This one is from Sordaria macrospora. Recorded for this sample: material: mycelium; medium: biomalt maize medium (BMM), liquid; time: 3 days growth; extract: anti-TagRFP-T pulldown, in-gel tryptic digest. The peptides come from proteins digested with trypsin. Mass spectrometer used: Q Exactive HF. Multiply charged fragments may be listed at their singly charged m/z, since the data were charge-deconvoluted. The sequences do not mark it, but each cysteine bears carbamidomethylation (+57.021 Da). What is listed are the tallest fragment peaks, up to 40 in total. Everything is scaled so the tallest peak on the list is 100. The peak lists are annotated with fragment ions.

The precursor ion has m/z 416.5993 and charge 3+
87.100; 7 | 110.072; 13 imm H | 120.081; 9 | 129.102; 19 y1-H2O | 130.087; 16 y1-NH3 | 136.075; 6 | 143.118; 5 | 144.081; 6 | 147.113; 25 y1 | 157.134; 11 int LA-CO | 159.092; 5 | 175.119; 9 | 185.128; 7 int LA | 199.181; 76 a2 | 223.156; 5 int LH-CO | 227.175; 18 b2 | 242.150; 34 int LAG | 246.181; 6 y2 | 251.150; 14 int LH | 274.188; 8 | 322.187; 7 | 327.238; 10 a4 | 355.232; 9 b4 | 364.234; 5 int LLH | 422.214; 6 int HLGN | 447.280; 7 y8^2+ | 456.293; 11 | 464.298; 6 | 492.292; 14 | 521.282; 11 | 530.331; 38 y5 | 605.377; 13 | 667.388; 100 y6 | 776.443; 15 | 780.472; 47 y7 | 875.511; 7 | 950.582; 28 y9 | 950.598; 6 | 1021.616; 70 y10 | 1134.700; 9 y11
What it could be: {"LLAGLLHLGNVK": "99%"}
Modifications: none
Chemical formula: C58H102N16O14
Precursor error: -0.1 ppm
Protein: Uncharacterized protein (SMACR_04508, A0A8S8ZUT6)
Position in protein: 345-356
Taxon: Sordaria macrospora
Precursor neutral mass: 1246.776 Da
Stretches of unproven order: L8-N10